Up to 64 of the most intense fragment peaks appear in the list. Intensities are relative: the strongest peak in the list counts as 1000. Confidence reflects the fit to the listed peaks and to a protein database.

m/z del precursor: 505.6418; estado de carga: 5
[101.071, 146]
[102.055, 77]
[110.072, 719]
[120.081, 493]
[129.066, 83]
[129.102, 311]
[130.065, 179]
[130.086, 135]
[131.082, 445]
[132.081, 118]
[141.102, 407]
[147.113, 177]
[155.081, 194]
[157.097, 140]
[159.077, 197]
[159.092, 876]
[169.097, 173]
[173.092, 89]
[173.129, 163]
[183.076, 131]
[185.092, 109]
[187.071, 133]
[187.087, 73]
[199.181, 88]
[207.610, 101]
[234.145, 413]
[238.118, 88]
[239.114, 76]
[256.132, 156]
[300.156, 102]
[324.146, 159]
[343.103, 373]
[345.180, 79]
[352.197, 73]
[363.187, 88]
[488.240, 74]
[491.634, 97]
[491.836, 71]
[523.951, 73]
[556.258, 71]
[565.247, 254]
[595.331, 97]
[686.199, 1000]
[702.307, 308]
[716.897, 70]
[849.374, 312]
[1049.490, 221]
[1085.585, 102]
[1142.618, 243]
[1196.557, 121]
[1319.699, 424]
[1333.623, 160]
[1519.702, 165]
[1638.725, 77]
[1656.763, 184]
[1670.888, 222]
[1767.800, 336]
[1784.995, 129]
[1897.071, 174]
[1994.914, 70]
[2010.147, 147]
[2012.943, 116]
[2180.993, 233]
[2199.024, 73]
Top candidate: APSAWNLQHWHFTVFHSDESK
Match probability: 99%
Next best: none found
Chemical formula: C117H158N32O32 | Error: +0.2 ppm | Protein's organism: Bacillus subtilis
Ion assignments:
  101.07 imm Q
  102.06 imm E
  110.07 imm H
  120.08 imm F
  129.10 y_1-H2O
  130.09 y_1-NH3
  131.08 internal SA-CO
  141.10 a_2
  147.11 y_1
  157.10 internal PS-CO
  159.08 internal SA
  159.09 imm W
  169.10 b_2
  173.09 y_3-H2O 2+
  185.09 internal PS
  234.15 y_2
  238.12 b_3-H2O
  256.13 b_3
  324.15 internal HW
  345.18 y_3-H2O
  363.19 y_3
  565.25 y_5
  702.31 y_6
  849.37 y_7
  1049.49 y_9
  1196.56 y_10
  1333.62 y_11
  1519.70 y_12
  1656.76 y_13
  1767.80 y_14-NH3
  1994.91 y_16-NH3
  2180.99 y_17-NH3

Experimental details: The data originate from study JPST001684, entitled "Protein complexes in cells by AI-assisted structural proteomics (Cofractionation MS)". Biological source: Bacillus subtilis subsp. subtilis str. 168. Sample details: strain: 168. Protein cleavage by trypsin. Measured on Q Exactive.